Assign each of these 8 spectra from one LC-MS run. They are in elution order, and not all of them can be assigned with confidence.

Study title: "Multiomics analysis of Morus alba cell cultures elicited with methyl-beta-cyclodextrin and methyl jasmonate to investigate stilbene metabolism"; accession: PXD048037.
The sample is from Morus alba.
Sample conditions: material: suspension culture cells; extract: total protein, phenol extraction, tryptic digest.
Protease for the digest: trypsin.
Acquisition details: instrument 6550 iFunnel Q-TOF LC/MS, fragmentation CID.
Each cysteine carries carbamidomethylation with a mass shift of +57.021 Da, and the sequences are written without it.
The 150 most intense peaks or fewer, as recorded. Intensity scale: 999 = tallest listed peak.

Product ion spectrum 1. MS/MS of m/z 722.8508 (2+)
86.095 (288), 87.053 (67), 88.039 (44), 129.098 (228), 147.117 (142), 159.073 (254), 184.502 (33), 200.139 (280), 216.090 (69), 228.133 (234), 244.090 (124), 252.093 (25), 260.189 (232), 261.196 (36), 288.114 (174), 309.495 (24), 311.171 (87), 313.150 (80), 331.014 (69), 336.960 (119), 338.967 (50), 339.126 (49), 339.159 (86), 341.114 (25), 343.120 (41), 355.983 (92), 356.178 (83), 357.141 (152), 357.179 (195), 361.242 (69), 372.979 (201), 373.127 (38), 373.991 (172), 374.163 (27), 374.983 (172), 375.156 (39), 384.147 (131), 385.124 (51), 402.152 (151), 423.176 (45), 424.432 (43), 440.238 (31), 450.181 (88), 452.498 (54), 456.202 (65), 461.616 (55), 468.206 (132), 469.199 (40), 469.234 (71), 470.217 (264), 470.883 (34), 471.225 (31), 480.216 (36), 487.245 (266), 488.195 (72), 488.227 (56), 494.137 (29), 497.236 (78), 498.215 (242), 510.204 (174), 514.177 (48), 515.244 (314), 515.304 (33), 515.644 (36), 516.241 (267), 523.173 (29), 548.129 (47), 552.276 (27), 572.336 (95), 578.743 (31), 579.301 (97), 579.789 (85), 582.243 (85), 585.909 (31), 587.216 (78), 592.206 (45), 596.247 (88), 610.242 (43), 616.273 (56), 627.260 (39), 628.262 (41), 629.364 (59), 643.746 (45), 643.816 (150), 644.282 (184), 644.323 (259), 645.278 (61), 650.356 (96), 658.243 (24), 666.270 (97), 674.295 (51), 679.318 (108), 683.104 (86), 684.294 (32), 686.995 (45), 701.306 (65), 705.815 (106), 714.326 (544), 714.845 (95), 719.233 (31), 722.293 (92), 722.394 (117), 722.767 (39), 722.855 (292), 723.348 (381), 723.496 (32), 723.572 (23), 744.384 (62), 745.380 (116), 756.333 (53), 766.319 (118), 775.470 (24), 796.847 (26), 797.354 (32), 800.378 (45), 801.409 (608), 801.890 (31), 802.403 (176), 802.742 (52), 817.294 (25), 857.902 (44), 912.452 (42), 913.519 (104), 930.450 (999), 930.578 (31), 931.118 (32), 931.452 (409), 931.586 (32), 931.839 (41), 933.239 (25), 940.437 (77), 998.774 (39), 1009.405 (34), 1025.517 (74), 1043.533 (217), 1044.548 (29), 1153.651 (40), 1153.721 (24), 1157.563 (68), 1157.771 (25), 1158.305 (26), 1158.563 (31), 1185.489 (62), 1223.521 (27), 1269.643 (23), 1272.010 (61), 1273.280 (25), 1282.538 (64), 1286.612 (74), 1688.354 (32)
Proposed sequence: unassigned

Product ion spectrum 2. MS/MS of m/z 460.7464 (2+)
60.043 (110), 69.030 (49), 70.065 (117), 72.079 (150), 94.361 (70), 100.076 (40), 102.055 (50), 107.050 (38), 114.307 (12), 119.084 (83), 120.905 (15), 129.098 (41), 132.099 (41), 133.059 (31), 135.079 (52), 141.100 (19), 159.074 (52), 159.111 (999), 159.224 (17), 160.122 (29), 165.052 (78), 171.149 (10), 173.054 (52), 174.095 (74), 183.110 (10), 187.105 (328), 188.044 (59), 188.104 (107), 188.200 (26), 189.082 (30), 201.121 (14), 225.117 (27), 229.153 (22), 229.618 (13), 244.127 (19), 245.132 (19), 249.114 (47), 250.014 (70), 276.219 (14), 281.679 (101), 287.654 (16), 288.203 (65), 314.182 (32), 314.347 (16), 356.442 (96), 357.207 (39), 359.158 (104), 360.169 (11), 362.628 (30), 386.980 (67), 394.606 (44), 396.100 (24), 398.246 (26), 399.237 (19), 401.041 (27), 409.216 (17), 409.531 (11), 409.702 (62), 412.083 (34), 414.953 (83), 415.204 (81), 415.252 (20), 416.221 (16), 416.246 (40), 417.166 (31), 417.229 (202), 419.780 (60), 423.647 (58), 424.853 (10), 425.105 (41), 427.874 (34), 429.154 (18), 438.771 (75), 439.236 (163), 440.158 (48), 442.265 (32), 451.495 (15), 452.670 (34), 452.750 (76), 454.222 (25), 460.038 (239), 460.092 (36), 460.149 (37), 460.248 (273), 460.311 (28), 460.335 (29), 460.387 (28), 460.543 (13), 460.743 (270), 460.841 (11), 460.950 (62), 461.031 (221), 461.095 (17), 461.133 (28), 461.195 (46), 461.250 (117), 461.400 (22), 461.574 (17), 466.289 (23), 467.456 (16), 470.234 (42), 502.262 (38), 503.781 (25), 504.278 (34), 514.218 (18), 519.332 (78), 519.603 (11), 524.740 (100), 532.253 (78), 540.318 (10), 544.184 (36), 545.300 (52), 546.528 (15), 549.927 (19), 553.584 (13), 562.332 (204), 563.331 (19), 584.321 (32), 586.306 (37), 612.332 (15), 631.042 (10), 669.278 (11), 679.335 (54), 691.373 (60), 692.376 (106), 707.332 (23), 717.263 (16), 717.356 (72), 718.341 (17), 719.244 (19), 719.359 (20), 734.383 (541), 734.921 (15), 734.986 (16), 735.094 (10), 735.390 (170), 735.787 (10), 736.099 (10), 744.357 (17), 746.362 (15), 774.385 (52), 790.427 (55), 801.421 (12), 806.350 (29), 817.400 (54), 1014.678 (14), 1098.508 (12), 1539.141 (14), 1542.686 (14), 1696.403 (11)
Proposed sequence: SVGDPFK[Carbamyl]K
Est. probability: 70%
Alternatives: SVGDPFKK[Carbamyl] (confidence 20%)
The site of the modification is ambiguous.
Interpreted peaks (top candidate): a1 60.043, P immonium 70.065, V immonium 72.079, a2 159.111, int GD 173.054, b2 187.105, b3 244.127, b4 359.158, y7²⁺ 417.229, p²⁺ 460.743, y4-NH3 545.300, y4 562.332, y4 iso1 563.331, y6-NH3 717.356, y6 734.383, b7 774.385

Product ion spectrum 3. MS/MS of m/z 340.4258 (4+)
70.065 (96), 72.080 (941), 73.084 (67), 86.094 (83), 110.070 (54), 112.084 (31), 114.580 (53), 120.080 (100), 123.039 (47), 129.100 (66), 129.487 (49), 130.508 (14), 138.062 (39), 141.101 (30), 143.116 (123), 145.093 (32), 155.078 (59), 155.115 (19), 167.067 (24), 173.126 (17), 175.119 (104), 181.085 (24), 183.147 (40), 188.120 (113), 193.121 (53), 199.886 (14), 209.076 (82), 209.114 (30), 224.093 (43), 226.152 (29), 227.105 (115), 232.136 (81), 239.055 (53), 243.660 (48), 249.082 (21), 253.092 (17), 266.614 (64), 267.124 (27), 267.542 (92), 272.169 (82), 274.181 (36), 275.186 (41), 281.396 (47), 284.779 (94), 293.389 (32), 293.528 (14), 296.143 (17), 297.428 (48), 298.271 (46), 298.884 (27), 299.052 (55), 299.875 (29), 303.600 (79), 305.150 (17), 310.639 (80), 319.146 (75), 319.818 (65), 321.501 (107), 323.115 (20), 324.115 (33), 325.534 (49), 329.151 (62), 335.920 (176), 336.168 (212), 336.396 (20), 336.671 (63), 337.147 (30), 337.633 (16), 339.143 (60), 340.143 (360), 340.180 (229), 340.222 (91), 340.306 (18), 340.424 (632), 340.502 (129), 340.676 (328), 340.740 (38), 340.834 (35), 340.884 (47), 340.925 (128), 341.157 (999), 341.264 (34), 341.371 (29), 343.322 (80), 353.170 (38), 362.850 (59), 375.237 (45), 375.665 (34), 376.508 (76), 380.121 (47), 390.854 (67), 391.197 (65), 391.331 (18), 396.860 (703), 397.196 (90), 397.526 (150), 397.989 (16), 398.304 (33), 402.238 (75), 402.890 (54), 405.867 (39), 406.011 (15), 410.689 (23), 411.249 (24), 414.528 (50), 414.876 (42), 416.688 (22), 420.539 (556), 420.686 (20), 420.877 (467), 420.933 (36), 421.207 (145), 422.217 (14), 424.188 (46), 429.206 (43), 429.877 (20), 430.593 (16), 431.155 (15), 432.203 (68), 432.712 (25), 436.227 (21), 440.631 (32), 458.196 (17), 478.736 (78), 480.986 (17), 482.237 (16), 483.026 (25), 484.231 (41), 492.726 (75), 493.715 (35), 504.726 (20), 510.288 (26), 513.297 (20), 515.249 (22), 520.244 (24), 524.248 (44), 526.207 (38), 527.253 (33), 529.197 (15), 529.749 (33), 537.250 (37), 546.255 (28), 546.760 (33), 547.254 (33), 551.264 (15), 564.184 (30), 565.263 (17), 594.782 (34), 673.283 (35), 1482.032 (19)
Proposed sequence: VAPEVIAEHTVR with a calcium ion in place of two protons (+37.947 Da) (unlocalised)
Est. probability: 90%
Interpreted peaks: P immonium 70.065, V immonium 72.080, V immonium iso1 73.084, L/I immonium 86.094, H immonium 110.070, a2 143.116, y1 175.119, y3²⁺ 188.120, y2 274.181, y8³⁺ 321.501, p-H2O⁴⁺ 335.920, p-NH3⁴⁺ 336.168, p⁴⁺ 340.424, p⁴⁺ iso1 340.676, y3 375.237, y6²⁺ 375.665, y10³⁺ 396.860, y10³⁺ iso1 397.196, y11³⁺ 420.539, y11³⁺ iso1 420.877, y11³⁺ iso2 421.207, y7²⁺ 432.203, b9²⁺ 492.726, int PEVIA 510.288, y9-H2O²⁺ 537.250, y9²⁺ 546.255, y9²⁺ iso1 546.760, y10²⁺ 594.782

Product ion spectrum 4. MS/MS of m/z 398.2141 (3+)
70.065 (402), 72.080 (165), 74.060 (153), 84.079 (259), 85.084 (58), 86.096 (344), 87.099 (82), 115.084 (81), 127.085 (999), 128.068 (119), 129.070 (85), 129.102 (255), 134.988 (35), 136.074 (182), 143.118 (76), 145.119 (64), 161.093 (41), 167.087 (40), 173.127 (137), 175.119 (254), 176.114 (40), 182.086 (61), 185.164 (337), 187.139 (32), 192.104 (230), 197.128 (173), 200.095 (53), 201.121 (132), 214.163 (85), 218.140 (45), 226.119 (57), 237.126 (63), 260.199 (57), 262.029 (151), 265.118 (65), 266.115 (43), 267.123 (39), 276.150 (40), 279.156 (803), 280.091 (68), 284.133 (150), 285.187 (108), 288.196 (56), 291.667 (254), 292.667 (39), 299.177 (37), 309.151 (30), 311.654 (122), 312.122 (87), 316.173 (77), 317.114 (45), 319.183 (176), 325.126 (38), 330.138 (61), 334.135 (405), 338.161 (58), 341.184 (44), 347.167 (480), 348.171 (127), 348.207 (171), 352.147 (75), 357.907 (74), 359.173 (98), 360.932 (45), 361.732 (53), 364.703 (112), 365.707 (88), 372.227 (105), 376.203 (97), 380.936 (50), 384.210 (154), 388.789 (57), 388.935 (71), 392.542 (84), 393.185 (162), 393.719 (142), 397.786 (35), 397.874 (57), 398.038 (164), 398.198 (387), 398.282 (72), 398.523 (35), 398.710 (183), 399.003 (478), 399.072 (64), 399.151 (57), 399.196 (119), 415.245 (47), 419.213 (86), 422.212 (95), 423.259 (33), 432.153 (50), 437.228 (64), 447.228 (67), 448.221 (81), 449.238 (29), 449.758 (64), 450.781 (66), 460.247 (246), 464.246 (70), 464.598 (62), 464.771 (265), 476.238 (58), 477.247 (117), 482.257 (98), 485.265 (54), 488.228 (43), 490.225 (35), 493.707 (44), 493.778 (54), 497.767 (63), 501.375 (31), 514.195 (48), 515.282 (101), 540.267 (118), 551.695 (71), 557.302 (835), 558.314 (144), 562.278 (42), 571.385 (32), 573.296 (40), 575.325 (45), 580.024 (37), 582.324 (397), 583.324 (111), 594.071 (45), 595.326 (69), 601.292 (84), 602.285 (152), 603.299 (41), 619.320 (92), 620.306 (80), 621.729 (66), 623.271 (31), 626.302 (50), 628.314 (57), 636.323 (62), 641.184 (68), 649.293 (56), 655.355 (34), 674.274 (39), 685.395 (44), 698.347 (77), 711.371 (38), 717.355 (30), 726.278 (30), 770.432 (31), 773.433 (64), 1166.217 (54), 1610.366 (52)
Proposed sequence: YTSIK[Carbamyl]PLGDR
Est. probability: 90%
Modified residues: carbamylation on K5
Molecular formula: C52H85N15O17
Explained intensity: 32%
Interpreted peaks: P immonium 70.065, T immonium 74.060, L/I immonium 86.096, L/I immonium iso1 87.099, Y immonium 136.074, y1 175.119, a2 237.126, b2 265.118, y5²⁺ 279.156, y3-NH3 330.138, b3-H2O 334.135, y3 347.167, y3 iso1 348.171, b3 352.147, y6²⁺ 364.703, p-NH3³⁺ 392.542, b4-H2O 447.228, y4 460.247, y8²⁺ 464.771, y9²⁺ 515.282, y5-NH3 540.267, y5 557.302, b5-NH3 619.320, b5 636.323, y6-NH3 711.371

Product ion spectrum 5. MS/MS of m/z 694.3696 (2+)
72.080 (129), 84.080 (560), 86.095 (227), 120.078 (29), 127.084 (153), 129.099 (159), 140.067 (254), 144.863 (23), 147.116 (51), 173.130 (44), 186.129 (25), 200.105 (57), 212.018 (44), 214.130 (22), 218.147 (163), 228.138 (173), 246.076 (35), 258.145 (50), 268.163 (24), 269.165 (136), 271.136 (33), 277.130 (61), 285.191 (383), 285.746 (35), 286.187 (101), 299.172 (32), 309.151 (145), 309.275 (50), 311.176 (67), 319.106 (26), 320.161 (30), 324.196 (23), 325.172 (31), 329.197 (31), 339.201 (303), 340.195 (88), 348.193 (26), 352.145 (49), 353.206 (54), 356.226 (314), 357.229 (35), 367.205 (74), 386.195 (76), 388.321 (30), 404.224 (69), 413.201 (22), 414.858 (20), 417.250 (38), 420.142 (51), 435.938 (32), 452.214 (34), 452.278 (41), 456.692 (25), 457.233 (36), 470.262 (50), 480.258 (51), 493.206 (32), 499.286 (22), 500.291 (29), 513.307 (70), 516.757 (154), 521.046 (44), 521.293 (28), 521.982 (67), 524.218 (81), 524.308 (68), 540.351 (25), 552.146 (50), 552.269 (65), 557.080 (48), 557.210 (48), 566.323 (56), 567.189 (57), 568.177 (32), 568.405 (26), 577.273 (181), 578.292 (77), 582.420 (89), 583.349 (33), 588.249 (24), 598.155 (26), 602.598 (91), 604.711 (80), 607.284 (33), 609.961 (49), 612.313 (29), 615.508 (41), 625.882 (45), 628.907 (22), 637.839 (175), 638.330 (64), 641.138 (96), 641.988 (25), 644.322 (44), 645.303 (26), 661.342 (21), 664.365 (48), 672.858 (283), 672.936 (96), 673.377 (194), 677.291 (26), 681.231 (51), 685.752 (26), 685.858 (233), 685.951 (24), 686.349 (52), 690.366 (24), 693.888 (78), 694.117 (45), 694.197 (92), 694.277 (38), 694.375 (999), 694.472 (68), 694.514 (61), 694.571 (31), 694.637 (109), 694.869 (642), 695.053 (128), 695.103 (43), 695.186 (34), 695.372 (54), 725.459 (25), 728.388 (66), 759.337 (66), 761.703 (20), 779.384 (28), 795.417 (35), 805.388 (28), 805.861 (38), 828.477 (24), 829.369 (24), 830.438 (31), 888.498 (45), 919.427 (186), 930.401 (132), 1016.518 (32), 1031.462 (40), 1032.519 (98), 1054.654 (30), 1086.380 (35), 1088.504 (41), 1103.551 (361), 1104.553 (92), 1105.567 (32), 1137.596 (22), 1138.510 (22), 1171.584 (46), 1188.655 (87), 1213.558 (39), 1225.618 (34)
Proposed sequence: LK[Carbamyl]AINDICAQAK
Est. probability: 90%
Modified residues: carbamylation on K2
Molecular formula: C58H102N18O19S
Explained intensity: 31%
Interpreted peaks: K-NH3 immonium 84.080, L/I immonium 86.095, y2 218.147, b2-NH3 268.163, b2 285.191, int AIN 299.172, b3-NH3 339.201, b3 356.226, b3 iso1 357.229, y4 417.250, b4-NH3 452.278, y9²⁺ 516.757, y10²⁺ 552.269, b5-NH3 566.323, y5 577.273, b5 583.349, b11-H2O²⁺ 612.313, y11²⁺ 637.839, p-NH3²⁺ 685.858, y6 690.366, y7 805.388, y8 919.427, y9 1032.519, y10 1103.551, y10 iso1 1104.553

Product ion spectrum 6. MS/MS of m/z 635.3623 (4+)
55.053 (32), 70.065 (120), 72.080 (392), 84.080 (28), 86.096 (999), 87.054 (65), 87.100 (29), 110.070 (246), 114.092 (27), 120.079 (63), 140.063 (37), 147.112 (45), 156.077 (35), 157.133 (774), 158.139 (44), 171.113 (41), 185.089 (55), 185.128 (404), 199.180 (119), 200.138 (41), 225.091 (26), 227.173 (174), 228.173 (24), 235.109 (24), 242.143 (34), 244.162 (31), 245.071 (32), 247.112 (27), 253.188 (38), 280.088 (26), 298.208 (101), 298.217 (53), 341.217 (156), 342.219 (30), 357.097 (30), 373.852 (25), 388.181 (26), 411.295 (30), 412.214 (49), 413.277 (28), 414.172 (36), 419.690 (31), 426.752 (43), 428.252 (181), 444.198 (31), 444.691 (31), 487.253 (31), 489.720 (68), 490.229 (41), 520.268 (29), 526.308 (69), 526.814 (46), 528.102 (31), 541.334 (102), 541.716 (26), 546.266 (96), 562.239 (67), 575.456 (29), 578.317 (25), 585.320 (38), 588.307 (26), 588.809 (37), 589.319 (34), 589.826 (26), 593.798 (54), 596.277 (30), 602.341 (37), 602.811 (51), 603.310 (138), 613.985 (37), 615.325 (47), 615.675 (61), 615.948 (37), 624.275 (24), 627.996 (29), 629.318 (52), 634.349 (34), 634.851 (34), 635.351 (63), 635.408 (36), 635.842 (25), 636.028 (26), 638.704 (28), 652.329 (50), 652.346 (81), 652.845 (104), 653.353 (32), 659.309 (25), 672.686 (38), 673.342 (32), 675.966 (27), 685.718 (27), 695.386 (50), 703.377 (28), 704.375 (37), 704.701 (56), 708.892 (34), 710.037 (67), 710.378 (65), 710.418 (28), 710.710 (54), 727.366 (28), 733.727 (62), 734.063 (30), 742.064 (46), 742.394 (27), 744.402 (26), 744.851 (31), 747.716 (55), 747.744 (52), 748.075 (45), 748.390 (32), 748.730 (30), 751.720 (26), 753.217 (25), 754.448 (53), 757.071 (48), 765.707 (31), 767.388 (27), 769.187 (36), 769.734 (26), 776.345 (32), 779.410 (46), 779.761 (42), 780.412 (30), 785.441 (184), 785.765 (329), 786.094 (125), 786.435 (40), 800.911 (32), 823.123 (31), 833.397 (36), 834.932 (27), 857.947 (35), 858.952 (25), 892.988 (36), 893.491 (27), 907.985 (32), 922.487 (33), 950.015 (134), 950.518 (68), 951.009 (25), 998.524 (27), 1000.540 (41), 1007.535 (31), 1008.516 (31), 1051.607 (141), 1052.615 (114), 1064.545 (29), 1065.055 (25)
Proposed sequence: SILIISGHWE[Methyl]THVPTVNVISPPK
Est. probability: 30%
Interpreted peaks: P immonium 70.065, V immonium 72.080, K-NH3 immonium 84.080, L/I immonium 86.096, L/I immonium iso1 87.100, H immonium 110.070, y1 147.112, y3²⁺ 171.113, y2 244.162, y3 341.217, y3 iso1 342.219, y4 428.252, y10²⁺ 526.308, y10²⁺ iso1 526.814, y5 541.334, p⁴⁺ 635.351, y19³⁺ 704.701, b13²⁺ 744.402, y7 754.448, b16²⁺ 892.988, b16²⁺ iso1 893.491, b17²⁺ 950.015, b17²⁺ iso1 950.518, y10 1051.607, y10 iso1 1052.615

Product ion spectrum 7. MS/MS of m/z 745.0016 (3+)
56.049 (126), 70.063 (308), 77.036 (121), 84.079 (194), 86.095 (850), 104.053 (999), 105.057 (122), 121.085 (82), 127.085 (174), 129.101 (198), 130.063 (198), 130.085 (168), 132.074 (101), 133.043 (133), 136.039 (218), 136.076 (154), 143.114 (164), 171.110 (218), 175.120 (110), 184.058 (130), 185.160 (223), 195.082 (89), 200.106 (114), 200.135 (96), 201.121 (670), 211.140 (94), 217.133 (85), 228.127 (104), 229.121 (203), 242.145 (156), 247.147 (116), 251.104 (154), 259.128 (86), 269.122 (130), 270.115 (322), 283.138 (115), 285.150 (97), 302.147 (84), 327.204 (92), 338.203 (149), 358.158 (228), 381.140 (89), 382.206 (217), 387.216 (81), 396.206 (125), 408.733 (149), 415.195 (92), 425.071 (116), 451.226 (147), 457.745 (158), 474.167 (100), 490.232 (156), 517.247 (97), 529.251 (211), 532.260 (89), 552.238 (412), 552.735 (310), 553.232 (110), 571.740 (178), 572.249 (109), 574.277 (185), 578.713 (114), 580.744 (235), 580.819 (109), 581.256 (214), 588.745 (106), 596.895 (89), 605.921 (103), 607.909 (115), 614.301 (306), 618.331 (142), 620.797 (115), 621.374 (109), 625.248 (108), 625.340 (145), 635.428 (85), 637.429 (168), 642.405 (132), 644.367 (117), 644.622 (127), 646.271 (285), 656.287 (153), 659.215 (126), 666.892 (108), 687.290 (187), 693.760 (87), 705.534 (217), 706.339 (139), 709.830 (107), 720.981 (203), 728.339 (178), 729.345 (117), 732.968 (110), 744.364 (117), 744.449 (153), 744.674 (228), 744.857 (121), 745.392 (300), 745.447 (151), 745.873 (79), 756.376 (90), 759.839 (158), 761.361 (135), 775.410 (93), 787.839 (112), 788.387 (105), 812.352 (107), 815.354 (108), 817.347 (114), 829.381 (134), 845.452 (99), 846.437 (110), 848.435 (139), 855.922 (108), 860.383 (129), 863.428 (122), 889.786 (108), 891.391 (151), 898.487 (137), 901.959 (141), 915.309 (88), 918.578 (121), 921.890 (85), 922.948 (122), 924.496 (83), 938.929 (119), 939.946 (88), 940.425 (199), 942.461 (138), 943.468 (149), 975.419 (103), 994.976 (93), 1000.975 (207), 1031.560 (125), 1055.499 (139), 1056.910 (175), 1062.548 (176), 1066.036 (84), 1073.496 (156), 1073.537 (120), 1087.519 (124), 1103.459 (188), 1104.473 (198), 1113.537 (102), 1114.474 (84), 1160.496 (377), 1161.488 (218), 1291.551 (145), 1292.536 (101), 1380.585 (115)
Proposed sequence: DLEK[Carbamyl]WGGLMGPDYNYFER
Est. probability: 90%
Modified residues: carbamylation on K4
Molecular formula: C101H141N25O31S
Explained intensity: 34%
Interpreted peaks: P immonium 70.063, L/I immonium 86.095, M immonium 104.053, M immonium iso1 105.057, Y immonium 136.076, y1 175.120, a2 201.121, b2 229.121, b3 358.158, b7²⁺ 415.195, y3 451.226, b4 529.251, y8²⁺ 552.238, y8²⁺ iso1 552.735, y8²⁺ iso2 553.232, y9-H2O²⁺ 571.740, y9-NH3²⁺ 572.249, y9²⁺ 580.744, y4 614.301, y10²⁺ 646.271, y5 728.339, y5 iso1 729.345, y13²⁺ 759.839, b7-NH3 812.352, b7 829.381, y6 891.391, b8 942.461, b8 iso1 943.468, b9-H2O 1055.499, b9 1073.496, y8 1103.459, y9 1160.496, y10 1291.551

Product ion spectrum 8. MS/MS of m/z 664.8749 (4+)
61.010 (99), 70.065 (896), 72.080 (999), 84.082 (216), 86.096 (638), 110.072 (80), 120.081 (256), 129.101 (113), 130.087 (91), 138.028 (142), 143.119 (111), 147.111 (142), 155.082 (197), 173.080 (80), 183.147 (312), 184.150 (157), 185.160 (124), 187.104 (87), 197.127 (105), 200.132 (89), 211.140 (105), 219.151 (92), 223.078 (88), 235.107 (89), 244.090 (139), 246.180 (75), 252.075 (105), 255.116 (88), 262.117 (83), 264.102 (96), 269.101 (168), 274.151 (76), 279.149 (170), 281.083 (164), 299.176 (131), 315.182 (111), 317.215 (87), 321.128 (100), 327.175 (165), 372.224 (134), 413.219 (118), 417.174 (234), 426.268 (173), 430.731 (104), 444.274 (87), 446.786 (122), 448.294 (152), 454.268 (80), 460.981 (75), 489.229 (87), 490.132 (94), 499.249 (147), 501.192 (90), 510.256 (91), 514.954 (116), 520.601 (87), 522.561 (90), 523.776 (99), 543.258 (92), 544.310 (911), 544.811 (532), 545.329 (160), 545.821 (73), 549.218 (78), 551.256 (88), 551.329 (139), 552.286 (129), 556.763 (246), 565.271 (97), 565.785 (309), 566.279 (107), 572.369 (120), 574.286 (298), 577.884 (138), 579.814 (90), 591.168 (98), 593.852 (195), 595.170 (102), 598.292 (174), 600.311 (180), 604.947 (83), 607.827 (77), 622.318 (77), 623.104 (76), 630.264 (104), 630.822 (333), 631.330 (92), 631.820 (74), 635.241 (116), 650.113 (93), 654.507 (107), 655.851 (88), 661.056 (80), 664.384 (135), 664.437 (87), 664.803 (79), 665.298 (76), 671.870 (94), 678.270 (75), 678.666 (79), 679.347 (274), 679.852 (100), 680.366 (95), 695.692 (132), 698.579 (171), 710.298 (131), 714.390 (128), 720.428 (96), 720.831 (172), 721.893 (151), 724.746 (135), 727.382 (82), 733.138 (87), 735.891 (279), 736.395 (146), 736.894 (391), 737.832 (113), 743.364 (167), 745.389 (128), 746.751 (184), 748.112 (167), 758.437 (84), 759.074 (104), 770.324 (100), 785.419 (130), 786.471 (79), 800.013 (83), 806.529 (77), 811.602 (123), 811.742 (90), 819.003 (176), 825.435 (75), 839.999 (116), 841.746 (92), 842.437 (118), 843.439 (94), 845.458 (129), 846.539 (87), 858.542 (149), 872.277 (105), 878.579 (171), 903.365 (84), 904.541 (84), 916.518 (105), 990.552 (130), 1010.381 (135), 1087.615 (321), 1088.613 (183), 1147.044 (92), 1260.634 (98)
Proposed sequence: MHGLLK[Carbamyl]HADTLPIVPGFDVAGVVVK
Est. probability: 35%
Interpreted peaks: P immonium 70.065, V immonium 72.080, L/I immonium 86.096, H immonium 110.072, F immonium 120.081, y1-H2O 129.101, y1-NH3 130.087, y1 147.111, int VP 197.127, y2 246.180, b2 269.101, int PGFD 417.174, b7²⁺ 430.731, y11²⁺ 544.310, y11²⁺ iso1 544.811, b5 552.286, b10-H2O²⁺ 565.271, b10-NH3²⁺ 565.785, y6 572.369, b10²⁺ 574.286, y12²⁺ 593.852, b11-NH3²⁺ 622.318, b11²⁺ 630.822, b12²⁺ 679.347, b12²⁺ iso1 679.852, b19³⁺ 695.692, b13-NH3²⁺ 727.382, b13²⁺ 735.891, b13²⁺ iso1 736.395, b14²⁺ 785.419, y8 786.471, b15-NH3²⁺ 825.435, b7-H2O 842.437, b7-H2O iso1 843.439, y9-NH3 916.518, y10 990.552, y11 1087.615, y11 iso1 1088.613, b11 1260.634